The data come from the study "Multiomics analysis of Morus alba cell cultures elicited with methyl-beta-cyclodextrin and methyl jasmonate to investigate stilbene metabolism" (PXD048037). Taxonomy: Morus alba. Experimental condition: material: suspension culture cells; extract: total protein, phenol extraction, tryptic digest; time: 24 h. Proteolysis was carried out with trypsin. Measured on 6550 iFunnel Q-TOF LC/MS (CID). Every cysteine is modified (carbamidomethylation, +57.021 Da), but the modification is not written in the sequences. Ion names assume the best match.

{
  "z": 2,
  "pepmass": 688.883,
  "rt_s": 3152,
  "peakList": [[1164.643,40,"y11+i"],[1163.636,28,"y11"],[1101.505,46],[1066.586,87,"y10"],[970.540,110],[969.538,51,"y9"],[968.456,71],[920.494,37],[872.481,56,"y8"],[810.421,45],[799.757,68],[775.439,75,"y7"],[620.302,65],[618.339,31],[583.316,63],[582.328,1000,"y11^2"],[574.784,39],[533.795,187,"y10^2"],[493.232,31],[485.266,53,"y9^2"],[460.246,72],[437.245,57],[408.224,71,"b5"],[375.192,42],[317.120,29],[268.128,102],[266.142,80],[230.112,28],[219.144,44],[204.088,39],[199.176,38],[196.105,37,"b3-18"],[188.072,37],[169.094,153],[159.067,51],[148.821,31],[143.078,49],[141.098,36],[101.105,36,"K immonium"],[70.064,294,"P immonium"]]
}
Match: AAAPPPPPAVFVDK (0.90)
PTMs: none
Formula: C66H101N15O17
Calculated mass: 1375.7500 Da
Intensity explained: 57%
Bond coverage: 5 of 13
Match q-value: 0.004
Source protein: Succinyl-CoA ligase [ADP-forming] subunit alpha-1 (L484_007391, W9QCM0)
Location: 33-46
Measured neutral mass: 1375.751 Da
Peptide ends: one end was not made by the enzyme